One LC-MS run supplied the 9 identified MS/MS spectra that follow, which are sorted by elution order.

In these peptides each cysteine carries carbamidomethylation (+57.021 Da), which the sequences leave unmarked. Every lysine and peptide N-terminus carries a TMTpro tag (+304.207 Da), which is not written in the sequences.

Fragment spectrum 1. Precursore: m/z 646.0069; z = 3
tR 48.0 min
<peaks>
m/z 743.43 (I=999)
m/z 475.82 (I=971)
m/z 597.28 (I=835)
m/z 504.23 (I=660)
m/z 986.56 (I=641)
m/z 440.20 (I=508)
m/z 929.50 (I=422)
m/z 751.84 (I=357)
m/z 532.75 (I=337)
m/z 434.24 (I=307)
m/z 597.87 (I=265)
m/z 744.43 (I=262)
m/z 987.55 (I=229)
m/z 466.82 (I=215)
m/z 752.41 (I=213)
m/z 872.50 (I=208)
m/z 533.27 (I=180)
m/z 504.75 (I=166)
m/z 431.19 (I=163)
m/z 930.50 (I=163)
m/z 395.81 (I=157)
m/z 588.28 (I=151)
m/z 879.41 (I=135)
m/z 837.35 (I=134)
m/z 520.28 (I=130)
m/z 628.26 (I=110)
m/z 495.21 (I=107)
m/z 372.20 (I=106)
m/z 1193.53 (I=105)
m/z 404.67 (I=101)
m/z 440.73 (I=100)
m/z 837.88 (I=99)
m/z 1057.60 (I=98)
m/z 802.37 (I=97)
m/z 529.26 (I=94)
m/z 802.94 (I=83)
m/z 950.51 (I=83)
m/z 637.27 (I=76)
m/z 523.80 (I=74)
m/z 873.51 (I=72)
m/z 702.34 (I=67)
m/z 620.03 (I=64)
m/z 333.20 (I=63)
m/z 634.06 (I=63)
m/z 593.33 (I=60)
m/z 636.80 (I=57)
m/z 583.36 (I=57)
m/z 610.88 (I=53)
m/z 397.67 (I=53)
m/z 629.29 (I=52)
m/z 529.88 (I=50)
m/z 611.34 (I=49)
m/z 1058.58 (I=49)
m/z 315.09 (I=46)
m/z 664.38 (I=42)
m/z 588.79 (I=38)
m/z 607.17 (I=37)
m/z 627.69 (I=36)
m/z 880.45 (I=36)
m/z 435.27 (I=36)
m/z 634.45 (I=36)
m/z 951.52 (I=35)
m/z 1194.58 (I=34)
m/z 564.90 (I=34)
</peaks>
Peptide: GSASGSGAAGGEPLVTSAR
Certainty: very high
Cleavages seen: 12 of 18; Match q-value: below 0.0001; Neutral mass: 1934.999 Da
Identified fragments:
315.09 → y3-H2O
333.20 → y3
372.20 → y7 2+
404.67 → b7 2+
434.24 → y4
435.27 → y4 13C
440.20 → b8 2+
466.82 → b9-H2O 2+
475.82 → b9 2+
495.21 → b10-H2O 2+
504.23 → b10 2+
520.28 → b3
523.80 → b11-H2O 2+
529.26 → y11 2+
532.75 → b11 2+
533.27 → y5
564.90 → y12 2+
588.28 → b12-H2O 2+
593.33 → y13 2+
597.28 → b12 2+
664.38 → b5
702.34 → b14 2+
743.43 → y7
751.84 → b15 2+
802.37 → b16 2+
872.50 → y8
873.51 → y8 13C
879.41 → b8
880.45 → b8 13C
929.50 → y9
930.50 → y9 13C
950.51 → b9
951.52 → b9 13C
986.56 → y10
987.55 → y10 13C
1057.60 → y11
1058.58 → y11 13C
1193.53 → b12
1194.58 → b12 13C

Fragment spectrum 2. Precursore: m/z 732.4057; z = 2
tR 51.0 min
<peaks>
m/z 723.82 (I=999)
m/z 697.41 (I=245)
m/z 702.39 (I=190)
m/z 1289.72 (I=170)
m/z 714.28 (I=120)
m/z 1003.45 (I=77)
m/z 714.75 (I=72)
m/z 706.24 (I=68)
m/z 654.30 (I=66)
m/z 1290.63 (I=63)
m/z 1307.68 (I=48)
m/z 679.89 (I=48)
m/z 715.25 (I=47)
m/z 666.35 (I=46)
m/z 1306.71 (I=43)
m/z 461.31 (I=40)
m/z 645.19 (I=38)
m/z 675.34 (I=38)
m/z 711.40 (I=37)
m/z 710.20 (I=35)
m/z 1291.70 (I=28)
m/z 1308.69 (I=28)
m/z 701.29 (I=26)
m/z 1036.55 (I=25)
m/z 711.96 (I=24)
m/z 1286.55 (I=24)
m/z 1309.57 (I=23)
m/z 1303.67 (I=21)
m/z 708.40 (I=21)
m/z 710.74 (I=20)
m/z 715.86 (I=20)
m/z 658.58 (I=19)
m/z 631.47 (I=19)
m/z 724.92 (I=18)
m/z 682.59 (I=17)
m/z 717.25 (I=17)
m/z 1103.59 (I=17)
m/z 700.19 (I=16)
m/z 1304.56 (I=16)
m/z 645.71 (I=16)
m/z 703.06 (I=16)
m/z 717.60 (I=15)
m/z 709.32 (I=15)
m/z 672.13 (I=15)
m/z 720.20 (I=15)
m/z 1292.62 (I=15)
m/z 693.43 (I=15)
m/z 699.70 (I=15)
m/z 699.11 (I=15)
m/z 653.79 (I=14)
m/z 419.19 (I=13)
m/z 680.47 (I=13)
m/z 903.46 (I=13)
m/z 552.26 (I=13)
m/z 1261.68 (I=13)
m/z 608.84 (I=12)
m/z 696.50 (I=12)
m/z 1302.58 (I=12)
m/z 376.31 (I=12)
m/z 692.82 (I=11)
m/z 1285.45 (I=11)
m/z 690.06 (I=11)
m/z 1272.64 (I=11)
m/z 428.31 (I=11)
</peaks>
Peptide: RGWAQSIGER
Certainty: high
Cleavages seen: 2 of 9; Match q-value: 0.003; Neutral mass: 1462.797 Da
Identified fragments:
461.31 → b1
723.82 → precursor-H2O 2+
1003.45 → y9
1289.72 → b9
1290.63 → b9 13C

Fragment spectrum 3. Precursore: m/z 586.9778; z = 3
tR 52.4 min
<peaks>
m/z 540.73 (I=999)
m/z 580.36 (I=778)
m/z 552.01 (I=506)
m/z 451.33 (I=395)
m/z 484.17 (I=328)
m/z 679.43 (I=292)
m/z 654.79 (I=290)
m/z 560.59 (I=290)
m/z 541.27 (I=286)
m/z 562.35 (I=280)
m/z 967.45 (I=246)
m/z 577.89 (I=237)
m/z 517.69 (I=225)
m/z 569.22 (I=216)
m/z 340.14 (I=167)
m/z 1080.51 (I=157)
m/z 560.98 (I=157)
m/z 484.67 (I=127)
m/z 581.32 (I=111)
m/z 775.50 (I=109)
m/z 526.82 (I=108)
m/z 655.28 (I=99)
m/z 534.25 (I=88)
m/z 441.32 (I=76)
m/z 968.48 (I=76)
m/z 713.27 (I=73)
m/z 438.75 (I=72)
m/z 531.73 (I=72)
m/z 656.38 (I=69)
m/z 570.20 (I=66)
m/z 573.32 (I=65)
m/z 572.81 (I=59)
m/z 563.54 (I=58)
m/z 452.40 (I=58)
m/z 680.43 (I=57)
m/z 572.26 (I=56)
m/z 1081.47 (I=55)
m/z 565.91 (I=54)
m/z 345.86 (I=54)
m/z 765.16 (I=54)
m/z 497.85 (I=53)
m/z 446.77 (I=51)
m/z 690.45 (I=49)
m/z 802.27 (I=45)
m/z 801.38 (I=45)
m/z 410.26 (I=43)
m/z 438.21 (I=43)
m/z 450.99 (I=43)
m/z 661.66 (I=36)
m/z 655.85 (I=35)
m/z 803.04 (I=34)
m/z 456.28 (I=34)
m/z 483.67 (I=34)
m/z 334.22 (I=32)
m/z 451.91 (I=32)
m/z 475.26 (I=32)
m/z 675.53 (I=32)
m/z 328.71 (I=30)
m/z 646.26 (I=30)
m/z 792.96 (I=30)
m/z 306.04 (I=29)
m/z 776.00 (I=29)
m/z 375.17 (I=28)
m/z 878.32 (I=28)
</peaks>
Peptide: SDCQDGLVEK
Certainty: high
Cleavages seen: 4 of 9; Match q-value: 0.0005; Neutral mass: 1757.912 Da
Identified fragments:
340.14 → y3 2+
451.33 → y1
484.17 → b6 2+
540.73 → b7 2+
562.35 → y2-H2O
563.54 → y2-H2O 13C
580.36 → y2
581.32 → y2 13C
654.79 → b9 2+
679.43 → y3
680.43 → y3 13C
775.50 → y4-NH3
967.45 → b6
968.48 → b6 13C
1080.51 → b7
1081.47 → b7 13C

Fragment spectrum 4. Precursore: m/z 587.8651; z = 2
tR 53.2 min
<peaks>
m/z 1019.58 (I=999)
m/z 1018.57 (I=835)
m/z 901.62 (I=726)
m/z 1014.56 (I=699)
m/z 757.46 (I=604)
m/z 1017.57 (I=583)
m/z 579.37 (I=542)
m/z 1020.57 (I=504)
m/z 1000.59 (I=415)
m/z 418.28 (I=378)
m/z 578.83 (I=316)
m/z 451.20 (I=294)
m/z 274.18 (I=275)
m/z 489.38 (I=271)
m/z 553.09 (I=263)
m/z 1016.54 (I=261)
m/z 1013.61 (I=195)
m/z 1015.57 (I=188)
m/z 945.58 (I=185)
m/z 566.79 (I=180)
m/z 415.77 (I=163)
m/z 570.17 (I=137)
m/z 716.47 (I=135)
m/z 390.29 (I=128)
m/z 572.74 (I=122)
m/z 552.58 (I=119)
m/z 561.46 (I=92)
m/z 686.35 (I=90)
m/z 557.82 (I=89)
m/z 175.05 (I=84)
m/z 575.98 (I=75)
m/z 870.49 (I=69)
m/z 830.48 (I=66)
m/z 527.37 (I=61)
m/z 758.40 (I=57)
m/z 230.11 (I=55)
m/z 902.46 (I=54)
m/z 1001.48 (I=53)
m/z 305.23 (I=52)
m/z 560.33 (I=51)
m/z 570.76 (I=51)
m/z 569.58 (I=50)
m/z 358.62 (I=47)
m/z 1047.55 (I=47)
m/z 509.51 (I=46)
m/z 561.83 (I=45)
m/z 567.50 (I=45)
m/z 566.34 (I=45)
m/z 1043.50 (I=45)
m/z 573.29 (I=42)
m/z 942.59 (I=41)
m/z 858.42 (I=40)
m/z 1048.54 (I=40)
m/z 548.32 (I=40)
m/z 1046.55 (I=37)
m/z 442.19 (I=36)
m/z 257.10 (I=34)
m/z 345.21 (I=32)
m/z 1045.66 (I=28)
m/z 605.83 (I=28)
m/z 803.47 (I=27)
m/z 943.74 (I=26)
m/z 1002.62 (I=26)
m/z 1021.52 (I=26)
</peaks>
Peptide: IAVQNAVR
Certainty: very high
Cleavages seen: 6 of 7; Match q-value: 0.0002; Neutral mass: 1173.716 Da
Identified fragments:
175.05 → y1
230.11 → y4 2+
257.10 → y2-NH3
274.18 → y2
345.21 → y3
390.29 → a1
418.28 → b1
442.19 → y4-NH3
489.38 → b2
560.33 → a3
578.83 → precursor-H2O 2+
686.35 → y6
716.47 → b4
757.46 → y7
758.40 → y7 13C
830.48 → b5
901.62 → b6
902.46 → b6 13C
1000.59 → b7
1001.48 → b7 13C

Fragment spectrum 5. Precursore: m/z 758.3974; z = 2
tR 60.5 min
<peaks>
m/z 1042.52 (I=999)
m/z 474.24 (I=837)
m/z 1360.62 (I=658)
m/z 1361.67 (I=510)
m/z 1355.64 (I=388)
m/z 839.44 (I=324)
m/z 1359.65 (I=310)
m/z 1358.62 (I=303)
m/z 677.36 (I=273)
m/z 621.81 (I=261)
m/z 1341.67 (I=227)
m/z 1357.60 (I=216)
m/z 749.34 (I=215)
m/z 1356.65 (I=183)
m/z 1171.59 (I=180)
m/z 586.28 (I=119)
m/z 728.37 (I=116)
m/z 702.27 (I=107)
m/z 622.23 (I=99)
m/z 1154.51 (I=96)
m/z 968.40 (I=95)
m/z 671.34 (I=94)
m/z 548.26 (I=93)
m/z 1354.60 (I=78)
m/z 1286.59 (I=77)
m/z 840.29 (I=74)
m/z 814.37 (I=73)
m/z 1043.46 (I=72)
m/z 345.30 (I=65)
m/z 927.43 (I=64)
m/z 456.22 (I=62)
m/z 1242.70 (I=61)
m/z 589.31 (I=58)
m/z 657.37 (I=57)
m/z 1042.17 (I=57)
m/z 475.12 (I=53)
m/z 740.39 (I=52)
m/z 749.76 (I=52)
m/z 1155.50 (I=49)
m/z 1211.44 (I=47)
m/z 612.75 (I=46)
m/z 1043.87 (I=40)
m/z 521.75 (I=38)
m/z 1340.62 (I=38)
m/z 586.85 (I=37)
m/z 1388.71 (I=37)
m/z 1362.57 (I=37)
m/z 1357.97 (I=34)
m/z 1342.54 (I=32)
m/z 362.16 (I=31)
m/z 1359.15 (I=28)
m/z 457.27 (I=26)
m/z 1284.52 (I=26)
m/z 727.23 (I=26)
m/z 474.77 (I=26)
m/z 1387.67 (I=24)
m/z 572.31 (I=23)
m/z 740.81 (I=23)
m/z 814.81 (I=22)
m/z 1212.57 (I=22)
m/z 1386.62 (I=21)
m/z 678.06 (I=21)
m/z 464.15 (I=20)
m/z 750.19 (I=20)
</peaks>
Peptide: GWEHLDEAVR
Certainty: very high
Cleavages seen: 9 of 9; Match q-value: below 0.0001; Neutral mass: 1514.780 Da
Identified fragments:
345.30 → y3
362.16 → b1
456.22 → y4-H2O
474.24 → y4
548.26 → b2
572.31 → y5-NH3
586.28 → b7 2+
589.31 → y5
621.81 → b8 2+
671.34 → b9 2+
677.36 → b3
702.27 → y6
749.34 → precursor-H2O 2+
814.37 → b4
839.44 → y7
840.29 → y7 13C
927.43 → b5
968.40 → y8
1042.52 → b6
1043.46 → b6 13C
1154.51 → y9
1155.50 → y9 13C
1171.59 → b7
1242.70 → b8
1341.67 → b9
1342.54 → b9 13C

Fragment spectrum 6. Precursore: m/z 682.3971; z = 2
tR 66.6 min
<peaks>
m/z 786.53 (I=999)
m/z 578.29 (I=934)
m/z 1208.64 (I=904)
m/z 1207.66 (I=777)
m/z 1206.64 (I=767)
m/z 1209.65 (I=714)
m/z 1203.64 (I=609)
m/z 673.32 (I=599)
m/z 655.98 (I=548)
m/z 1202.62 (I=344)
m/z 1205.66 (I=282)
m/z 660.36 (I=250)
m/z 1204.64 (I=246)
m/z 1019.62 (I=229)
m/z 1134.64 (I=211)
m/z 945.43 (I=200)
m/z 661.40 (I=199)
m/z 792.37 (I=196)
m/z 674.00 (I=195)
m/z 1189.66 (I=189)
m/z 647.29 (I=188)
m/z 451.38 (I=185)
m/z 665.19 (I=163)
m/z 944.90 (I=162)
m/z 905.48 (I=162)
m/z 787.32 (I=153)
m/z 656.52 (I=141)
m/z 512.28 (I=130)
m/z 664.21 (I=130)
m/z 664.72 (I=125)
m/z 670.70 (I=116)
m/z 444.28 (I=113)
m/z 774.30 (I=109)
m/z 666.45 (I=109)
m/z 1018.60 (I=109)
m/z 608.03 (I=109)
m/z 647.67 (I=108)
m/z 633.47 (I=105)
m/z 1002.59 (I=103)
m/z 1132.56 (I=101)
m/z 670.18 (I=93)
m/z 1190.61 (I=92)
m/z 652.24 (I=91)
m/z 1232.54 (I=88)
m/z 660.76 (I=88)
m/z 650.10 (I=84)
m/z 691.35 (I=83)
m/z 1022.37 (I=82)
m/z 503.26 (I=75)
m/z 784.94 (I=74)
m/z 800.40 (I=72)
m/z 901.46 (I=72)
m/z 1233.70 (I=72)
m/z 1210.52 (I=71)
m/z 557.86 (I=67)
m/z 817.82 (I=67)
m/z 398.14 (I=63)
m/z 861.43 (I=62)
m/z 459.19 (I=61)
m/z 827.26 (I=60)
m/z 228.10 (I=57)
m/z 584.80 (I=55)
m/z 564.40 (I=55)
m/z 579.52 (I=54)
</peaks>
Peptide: GTDLTLNIGR
Certainty: very high
Cleavages seen: 9 of 9; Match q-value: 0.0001; Neutral mass: 1362.780 Da
Identified fragments:
451.38 → y8 2+
459.19 → y4
578.29 → b3
691.35 → b4
774.30 → b5-H2O
786.53 → y7
792.37 → b5
901.46 → y8
905.48 → b6
1002.59 → y9
1019.62 → b7
1132.56 → b8
1189.66 → b9
1190.61 → b9 13C

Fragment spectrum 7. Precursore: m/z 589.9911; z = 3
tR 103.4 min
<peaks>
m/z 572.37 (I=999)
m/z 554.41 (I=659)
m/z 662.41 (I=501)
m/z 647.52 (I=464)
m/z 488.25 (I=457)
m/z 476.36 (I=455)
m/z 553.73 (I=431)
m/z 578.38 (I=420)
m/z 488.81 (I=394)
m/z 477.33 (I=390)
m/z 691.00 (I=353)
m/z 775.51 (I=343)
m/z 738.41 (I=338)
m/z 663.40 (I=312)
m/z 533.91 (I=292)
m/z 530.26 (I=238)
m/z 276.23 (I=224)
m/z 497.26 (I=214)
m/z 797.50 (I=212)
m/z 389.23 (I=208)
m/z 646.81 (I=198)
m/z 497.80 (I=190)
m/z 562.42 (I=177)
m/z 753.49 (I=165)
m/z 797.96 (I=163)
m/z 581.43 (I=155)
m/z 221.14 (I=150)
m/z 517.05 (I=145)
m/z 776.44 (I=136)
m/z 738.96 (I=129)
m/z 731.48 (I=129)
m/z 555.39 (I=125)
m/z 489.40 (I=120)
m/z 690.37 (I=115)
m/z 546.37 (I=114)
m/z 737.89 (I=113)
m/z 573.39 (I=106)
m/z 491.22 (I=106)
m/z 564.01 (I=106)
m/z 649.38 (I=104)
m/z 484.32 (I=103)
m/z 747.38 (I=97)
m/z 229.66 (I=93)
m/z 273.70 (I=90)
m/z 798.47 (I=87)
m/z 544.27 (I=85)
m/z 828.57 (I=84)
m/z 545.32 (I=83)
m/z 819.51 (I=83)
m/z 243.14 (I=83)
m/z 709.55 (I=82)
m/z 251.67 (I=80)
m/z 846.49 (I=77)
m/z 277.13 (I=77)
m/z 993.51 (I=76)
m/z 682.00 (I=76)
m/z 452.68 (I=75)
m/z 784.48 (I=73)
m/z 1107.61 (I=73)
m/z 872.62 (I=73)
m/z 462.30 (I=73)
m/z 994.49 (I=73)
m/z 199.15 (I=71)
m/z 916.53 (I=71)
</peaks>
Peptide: ALCWSALWSLTR
Certainty: high
Cleavages seen: 8 of 11; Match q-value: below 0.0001; Neutral mass: 1766.951 Da
Identified fragments:
276.23 → y2
389.23 → y3
476.36 → y4
488.25 → b6-H2O 2+
497.26 → b6 2+
553.73 → b7 2+
646.81 → b8 2+
649.38 → b3
662.41 → y5
690.37 → b9 2+
775.51 → y6
776.44 → y6 13C
797.50 → b11 2+
846.49 → y7
916.53 → y8-NH3
993.51 → b6

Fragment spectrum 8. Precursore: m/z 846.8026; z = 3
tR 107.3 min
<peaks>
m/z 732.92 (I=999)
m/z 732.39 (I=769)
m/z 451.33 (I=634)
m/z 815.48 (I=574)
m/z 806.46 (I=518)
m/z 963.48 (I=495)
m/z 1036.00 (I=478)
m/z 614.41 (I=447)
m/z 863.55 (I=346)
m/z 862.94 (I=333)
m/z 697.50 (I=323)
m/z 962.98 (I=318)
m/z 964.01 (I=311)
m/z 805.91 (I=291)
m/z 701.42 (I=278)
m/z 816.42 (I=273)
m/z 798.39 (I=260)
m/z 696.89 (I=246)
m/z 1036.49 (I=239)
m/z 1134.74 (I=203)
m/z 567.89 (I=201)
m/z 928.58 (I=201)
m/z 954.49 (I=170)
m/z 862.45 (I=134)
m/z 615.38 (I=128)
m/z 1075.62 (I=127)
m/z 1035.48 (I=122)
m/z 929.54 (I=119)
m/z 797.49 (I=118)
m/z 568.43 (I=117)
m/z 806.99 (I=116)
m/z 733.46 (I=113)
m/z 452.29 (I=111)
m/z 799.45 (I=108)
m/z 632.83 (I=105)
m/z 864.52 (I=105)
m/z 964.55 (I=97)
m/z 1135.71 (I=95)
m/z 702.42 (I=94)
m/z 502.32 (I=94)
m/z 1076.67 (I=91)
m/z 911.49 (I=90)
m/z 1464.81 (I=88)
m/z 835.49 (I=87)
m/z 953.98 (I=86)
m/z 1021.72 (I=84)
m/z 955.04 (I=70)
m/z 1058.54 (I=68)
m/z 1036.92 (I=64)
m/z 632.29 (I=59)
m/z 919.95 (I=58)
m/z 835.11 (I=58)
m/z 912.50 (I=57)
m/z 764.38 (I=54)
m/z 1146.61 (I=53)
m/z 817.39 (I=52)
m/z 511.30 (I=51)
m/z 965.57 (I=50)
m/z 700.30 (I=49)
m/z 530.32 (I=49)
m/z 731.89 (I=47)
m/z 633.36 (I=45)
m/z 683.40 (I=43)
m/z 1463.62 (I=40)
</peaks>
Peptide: ATSSLVTGIEEAFINSYK
Certainty: very high
Cleavages seen: 12 of 17; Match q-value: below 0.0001; Neutral mass: 2537.386 Da
Identified fragments:
451.33 → y1
452.29 → y1 13C
511.30 → b8 2+
567.89 → b9 2+
614.41 → y2
615.38 → y2 13C
632.83 → b10 2+
683.40 → y3-H2O
696.89 → b11 2+
701.42 → y3
702.42 → y3 13C
732.39 → b12 2+
764.38 → b5
798.39 → y4-NH3
799.45 → y4-NH3 13C
805.91 → b13 2+
815.48 → y4
816.42 → y4 13C
862.94 → b14 2+
863.55 → b6
864.52 → b6 13C
928.58 → y5
929.54 → y5 13C
953.98 → b16-H2O 2+
963.48 → b16 2+
1021.72 → b8
1058.54 → y6-NH3
1075.62 → y6
1076.67 → y6 13C
1134.74 → b9
1135.71 → b9 13C
1146.61 → y7

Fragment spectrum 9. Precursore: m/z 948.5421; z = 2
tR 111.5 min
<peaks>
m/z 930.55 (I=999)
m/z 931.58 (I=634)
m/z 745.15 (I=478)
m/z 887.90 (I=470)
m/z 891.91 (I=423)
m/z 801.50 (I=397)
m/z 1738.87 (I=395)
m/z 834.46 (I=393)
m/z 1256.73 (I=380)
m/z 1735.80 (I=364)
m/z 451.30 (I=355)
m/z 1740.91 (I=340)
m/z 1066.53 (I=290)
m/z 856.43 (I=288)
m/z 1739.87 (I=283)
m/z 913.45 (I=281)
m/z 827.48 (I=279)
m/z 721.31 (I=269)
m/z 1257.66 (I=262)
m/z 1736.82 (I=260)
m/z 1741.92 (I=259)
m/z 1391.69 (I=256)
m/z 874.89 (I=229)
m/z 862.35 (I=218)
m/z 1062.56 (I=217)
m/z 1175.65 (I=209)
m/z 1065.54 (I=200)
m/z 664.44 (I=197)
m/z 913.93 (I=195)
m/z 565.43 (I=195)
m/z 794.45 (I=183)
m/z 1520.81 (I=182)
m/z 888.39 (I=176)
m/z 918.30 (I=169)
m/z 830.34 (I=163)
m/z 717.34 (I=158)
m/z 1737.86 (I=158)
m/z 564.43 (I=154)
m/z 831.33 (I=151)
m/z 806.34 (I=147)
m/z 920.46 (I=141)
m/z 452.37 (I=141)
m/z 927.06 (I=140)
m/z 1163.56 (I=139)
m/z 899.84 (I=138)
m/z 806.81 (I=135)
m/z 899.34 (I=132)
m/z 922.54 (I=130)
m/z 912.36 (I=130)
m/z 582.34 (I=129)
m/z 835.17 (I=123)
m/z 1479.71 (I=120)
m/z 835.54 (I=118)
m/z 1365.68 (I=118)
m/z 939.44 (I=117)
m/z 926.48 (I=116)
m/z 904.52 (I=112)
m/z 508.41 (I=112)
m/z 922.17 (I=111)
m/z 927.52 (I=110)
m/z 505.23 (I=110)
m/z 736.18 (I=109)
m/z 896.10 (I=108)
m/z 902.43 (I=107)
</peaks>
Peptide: AESEILSFLAGSVLR
Certainty: high
Cleavages seen: 6 of 14; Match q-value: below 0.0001; Neutral mass: 1895.070 Da
Identified fragments:
505.23 → b2
721.31 → b4
806.34 → a5
834.46 → b5
862.35 → y8
939.44 → precursor-H2O 2+
1062.56 → y10
1163.56 → b8-H2O
1175.65 → y11
1365.68 → b10
1391.69 → y13
1520.81 → y14

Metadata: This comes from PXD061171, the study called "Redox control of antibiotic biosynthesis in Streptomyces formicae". The biological material was derived from Streptomyces formicae. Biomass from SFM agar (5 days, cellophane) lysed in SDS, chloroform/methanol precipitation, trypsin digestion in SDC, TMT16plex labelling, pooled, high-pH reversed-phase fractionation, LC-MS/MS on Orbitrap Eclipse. Sample conditions: material: whole-cell biomass; medium: SFM agar; time: 5 days growth. Proteins were subjected to digestion with trypsin. Spectra from Orbitrap Eclipse, fragmentation method CID. Fragment m/z values are accurate only to about 0.5.